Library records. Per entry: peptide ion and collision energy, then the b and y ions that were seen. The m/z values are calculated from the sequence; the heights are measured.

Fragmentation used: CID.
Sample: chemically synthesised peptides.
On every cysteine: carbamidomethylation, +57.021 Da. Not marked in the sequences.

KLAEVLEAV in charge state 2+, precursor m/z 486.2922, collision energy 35
• 189.123 → 31 y2
• 242.186 → 3 b2
• 271.171 → 1 b5++
• 313.223 → 6 b3
• 318.166 → 17 y3
• 327.713 → 1 b6++
• 392.234 → 14 b7++
• 427.753 → 100 b8++
• 431.250 → 41 y4
• 442.266 → 28 b4
• 530.318 → 14 y5
• 541.334 → 53 b5
• 654.419 → 43 b6
• 659.361 → 6 y6
• 730.398 → 4 y7
• 783.461 → 95 b7
• 843.482 → 1 y8
• 854.498 → 100 b8

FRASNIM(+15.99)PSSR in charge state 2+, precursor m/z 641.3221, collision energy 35
• 262.151 → 12 y2
• 297.139 → 15 y5++
• 304.177 → 39 b2
• 345.190 → 2 b6++
• 349.183 → 2 y3
• 375.214 → 10 b3
• 418.708 → 5 b7++
• 446.236 → 75 y4
• 454.219 → 4 y8++
• 462.246 → 12 b4
• 467.234 → 18 b8++
• 489.737 → 3 y9++
• 510.750 → 20 b9++
• 554.266 → 9 b10++
• 567.788 → 39 y10++
• 576.289 → 45 b5
• 593.271 → 37 y5
• 689.373 → 33 b6
• 706.355 → 17 y6
• 820.398 → 12 y7
• 836.408 → 100 b7
• 907.430 → 28 y8
• 933.461 → 6 b8
• 978.467 → 86 y9
• 1020.493 → 13 b9
• 1107.525 → 33 b10
• 1134.568 → 15 y10

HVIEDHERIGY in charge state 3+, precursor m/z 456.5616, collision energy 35
• 182.081 → 10 y1
• 237.135 → 51 b2
• 239.103 → 8 y2
• 240.134 → 1 b4++
• 319.169 → 1 y5++
• 350.219 → 8 b3
• 352.187 → 38 y3
• 366.177 → 26 b6++
• 387.698 → 94 y6++
• 430.698 → 14 b7++
• 445.212 → 83 y7++
• 479.261 → 34 b4
• 508.288 → 38 y4
• 508.749 → 38 b8++
• 509.733 → 9 y8++
• 565.291 → 6 b9++
• 566.275 → 100 y9++
• 594.288 → 67 b5
• 615.809 → 61 y10++
• 637.330 → 64 y5
• 731.347 → 3 b6
• 774.389 → 5 y6
• 860.390 → 1 b7
• 889.416 → 5 y7
• 1016.491 → 1 b8
• 1018.459 → 3 y8

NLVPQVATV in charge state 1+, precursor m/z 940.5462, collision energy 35
• 290.171 → 1 y3
• 327.203 → 1 b3
• 389.239 → 1 y4
• 424.255 → 1 b4
• 517.298 → 1 y5
• 552.314 → 2 b5
• 614.351 → 100 y6
• 651.382 → 12 b6
• 713.419 → 5 y7
• 722.420 → 12 b7
• 823.467 → 9 b8
• 826.503 → 1 y8

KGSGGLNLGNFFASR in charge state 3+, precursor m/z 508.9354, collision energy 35
• 167.098 → 1 y3++
• 175.119 → 3 y1
• 186.124 → 1 b2
• 240.632 → 6 y4++
• 250.645 → 1 b6++
• 262.151 → 12 y2
• 273.156 → 1 b3
• 307.666 → 3 b7++
• 314.166 → 12 y5++
• 330.177 → 1 b4
• 333.188 → 61 y3
• 364.208 → 19 b8++
• 371.188 → 15 y6++
• 387.199 → 2 b5
• 392.719 → 23 b9++
• 399.698 → 8 y7++
• 449.741 → 36 b10++
• 456.240 → 6 y8++
• 480.257 → 100 y4
• 500.283 → 16 b6
• 513.262 → 1 y9++
• 523.275 → 53 b11++
• 596.809 → 31 b12++
• 598.315 → 5 y11++
• 614.326 → 31 b7
• 627.325 → 33 y5
• 632.328 → 10 b13++
• 670.341 → 1 y13++
• 675.844 → 4 b14++
• 698.852 → 4 y14++
• 727.410 → 11 b8
• 741.368 → 24 y6
• 784.431 → 13 b9
• 798.389 → 19 y7
• 898.474 → 11 b10
• 911.473 → 1 y8
• 1025.516 → 1 y9
• 1045.542 → 3 b11
• 1192.611 → 1 b12

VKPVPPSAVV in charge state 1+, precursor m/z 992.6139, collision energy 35
• 325.223 → 1 b3
• 375.224 → 1 y4
• 424.292 → 4 b4
• 472.277 → 1 y5
• 521.345 → 1 b5
• 569.329 → 100 y6
• 618.397 → 1 b6
• 668.398 → 1 y7
• 705.429 → 3 b7
• 765.451 → 23 y8
• 776.466 → 6 b8
• 875.535 → 14 b9
• 893.545 → 4 y9

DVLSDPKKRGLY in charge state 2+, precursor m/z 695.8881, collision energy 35
• 215.103 → 7 b2
• 295.165 → 1 y2
• 328.187 → 8 b3
• 352.187 → 1 y3
• 378.200 → 1 b7++
• 382.742 → 1 y6++
• 415.219 → 3 b4
• 431.269 → 35 y7++
• 442.248 → 1 b8++
• 488.782 → 3 y8++
• 508.288 → 8 y4
• 520.298 → 4 b9++
• 530.246 → 4 b5
• 532.298 → 9 y9++
• 548.809 → 1 b10++
• 588.840 → 29 y10++
• 605.351 → 29 b11++
• 627.298 → 1 b6
• 636.383 → 10 y5
• 638.375 → 39 y11++
• 755.393 → 1 b7
• 764.478 → 3 y6
• 861.531 → 100 y7
• 883.488 → 5 b8
• 976.557 → 8 y8
• 1039.589 → 1 b9
• 1063.589 → 12 y9
• 1096.611 → 1 b10
• 1176.674 → 3 y10
• 1209.695 → 1 b11